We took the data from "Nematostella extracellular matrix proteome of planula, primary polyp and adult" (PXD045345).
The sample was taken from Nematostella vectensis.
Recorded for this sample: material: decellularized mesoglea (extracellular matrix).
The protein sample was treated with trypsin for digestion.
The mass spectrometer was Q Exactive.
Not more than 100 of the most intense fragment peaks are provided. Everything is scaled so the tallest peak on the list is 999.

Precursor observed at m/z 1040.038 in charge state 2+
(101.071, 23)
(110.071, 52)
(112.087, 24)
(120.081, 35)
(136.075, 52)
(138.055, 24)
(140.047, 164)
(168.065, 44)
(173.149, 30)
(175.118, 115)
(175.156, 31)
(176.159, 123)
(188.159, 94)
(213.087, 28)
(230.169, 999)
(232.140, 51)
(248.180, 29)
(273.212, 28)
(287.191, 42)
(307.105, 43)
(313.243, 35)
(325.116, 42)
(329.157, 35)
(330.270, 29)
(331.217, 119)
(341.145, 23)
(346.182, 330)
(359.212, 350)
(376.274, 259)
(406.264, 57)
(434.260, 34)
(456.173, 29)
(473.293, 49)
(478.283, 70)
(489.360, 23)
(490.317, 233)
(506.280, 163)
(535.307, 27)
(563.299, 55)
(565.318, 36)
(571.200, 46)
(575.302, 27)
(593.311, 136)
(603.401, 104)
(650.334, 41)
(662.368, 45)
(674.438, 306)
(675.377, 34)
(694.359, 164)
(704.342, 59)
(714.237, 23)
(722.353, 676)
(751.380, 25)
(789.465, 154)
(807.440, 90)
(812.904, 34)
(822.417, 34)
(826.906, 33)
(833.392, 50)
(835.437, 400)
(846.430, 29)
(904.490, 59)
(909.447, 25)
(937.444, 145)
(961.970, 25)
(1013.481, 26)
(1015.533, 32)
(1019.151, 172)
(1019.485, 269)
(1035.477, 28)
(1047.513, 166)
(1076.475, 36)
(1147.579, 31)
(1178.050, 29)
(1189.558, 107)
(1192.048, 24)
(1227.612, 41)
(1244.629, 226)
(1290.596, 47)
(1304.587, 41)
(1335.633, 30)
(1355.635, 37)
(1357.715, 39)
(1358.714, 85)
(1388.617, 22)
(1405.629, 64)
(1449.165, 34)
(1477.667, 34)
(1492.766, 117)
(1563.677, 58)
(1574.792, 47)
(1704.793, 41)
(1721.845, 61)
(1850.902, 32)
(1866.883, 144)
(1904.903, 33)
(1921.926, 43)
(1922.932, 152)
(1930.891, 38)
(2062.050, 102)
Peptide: [+229.1629]-EFSELPDQDDALNK[+229.1629]
Assignment confidence: high
Alternative assignments: none close
Elemental formula: C85[13C]8H145N19[15N]2O32
Matched intensity: 56%
Cleavages seen: 13 of 13
Order not shown by the fragments: none
Interpreted peaks: y1 376.27; y2 490.32; y3 603.40; y4 674.44; y5 789.47; y6 904.49; y8 1147.58; y9 1244.63; y10 1357.72; b1 359.21; b2 506.28; b3 593.31; b4 722.35; b5 835.44; b7 1047.51; b9 1290.60; b10 1405.63; y2-NH3 473.29; b3-H2O 575.30; b4-H2O 704.34; a1 331.22; a2 478.28; a3 565.32; a4 694.36; a5 807.44; internal PD 213.09; internal PDQ 341.15; internal PDQD 456.17; internal PDQDD 571.20; imm Q 101.07; imm F 120.08; intact tag 230.17